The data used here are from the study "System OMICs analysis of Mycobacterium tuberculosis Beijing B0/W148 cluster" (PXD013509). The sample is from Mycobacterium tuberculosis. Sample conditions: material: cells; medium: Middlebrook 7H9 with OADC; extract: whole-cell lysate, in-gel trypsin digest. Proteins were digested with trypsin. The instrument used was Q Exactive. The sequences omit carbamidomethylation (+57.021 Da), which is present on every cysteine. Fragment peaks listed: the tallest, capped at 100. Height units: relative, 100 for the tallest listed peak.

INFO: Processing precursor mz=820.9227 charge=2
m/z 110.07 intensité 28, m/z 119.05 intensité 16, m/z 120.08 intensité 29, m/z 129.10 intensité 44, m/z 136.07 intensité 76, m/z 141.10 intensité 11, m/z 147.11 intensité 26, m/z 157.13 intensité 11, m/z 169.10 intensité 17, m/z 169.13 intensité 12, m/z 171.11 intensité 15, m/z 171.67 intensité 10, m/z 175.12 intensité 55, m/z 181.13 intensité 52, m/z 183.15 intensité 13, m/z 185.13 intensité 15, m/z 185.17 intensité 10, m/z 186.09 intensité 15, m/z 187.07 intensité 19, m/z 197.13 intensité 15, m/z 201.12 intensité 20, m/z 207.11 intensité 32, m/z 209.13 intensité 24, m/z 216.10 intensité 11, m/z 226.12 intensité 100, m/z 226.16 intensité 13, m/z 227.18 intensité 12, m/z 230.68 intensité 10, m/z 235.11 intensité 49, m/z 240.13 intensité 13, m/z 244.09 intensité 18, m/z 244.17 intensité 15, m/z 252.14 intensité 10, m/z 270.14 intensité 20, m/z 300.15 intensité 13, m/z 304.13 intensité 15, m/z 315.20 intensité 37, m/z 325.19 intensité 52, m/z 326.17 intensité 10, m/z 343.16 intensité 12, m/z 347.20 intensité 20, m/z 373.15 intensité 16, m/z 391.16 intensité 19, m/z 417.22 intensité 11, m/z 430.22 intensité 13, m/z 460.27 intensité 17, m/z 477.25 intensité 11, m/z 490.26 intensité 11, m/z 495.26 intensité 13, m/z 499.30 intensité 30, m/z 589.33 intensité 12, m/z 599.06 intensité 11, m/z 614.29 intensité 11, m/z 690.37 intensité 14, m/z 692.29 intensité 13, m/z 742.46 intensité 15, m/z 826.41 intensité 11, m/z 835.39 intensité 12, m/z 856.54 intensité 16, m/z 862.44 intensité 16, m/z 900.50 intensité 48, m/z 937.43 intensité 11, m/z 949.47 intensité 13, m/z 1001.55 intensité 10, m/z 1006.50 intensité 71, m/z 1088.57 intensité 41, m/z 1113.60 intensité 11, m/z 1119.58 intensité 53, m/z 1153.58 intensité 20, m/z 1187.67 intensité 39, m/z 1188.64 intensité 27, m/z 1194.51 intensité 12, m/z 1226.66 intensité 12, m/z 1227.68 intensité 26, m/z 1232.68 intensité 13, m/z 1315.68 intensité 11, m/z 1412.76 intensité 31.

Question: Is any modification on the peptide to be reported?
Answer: No, there is none to report.

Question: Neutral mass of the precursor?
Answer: Using (m/z − 1.00728) × 2, the mass is 1639.831 Da.

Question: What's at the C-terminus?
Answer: Lysine (K).

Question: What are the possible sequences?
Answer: {"YASSILGSTATELAEK": 0.99}

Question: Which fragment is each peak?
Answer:
- y_1-H2O, 129.10
- immonium Y, 136.07
- y_1, 147.11
- a_2, 207.11
- b_2, 235.11
- b_3-H2O, 304.13
- y_3, 347.20
- b_4-H2O, 391.16
- y_4, 460.27
- y_5, 589.33
- y_6, 690.37
- y_8, 862.44
- y_9, 949.47
- y_10, 1006.50
- y_11, 1119.58
- y_12, 1232.68

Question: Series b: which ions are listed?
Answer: b2.

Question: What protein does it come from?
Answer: Universal stress protein Rv2624c (Rv2624c, P9WFD5), residues 116 to 131.

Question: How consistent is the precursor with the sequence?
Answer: Error in ppm: +0.2 (calculated m/z 820.9225).